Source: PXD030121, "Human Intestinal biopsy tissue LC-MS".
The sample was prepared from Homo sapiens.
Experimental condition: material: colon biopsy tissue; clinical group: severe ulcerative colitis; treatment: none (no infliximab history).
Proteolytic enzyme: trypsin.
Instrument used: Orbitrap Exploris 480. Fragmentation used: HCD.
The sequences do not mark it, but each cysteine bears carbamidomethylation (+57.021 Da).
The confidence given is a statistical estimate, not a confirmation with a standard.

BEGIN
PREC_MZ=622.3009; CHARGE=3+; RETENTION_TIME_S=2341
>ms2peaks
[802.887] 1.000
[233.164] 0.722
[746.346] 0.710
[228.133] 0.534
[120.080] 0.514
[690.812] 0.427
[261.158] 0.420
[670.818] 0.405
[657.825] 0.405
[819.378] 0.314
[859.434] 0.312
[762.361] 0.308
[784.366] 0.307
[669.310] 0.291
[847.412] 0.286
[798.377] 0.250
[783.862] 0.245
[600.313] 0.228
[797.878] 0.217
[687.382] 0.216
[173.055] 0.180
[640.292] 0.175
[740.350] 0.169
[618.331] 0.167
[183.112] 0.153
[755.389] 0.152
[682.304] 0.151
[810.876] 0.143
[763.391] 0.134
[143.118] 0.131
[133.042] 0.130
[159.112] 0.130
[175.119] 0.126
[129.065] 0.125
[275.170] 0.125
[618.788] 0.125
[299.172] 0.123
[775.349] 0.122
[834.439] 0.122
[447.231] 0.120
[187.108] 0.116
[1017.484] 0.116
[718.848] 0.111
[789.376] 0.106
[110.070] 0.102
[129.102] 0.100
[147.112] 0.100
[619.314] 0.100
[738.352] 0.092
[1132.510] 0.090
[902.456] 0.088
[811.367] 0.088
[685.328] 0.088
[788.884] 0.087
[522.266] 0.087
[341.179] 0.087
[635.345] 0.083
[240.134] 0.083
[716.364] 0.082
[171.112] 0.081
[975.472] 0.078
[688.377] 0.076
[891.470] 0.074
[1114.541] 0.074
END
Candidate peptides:
- GAVASVTFDDFHK(+43.01)NSAR (probable)
PTMs: carbamylation on K13 | Theoretical neutral mass: 1863.8864 Da | Error: -2.9 ppm | Intensity explained: 35% | Backbone bonds with an ion: 13 of 16 | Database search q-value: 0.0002 | Organism: Homo sapiens | Neutral mass: 1863.881 Da
Peaks accounted for: 110.070 is immonium H, 120.080 is immonium F, 129.065 is b2, 175.119 is y1, 228.133 is b3, 299.172 is b4, 447.231 is y4, 600.313 is y5-H2O, 618.331 is y5, 640.292 is y10^2, 682.304 is y11-NH3^2, 690.812 is y11^2, 740.350 is y12^2, 755.389 is y6, 775.349 is y13-NH3^2, 783.862 is y13^2, 784.366 is y13^2 13C, 810.876 is y14-NH3^2, 819.378 is y14^2, 902.456 is y7, 1017.484 is y8, 1132.510 is y9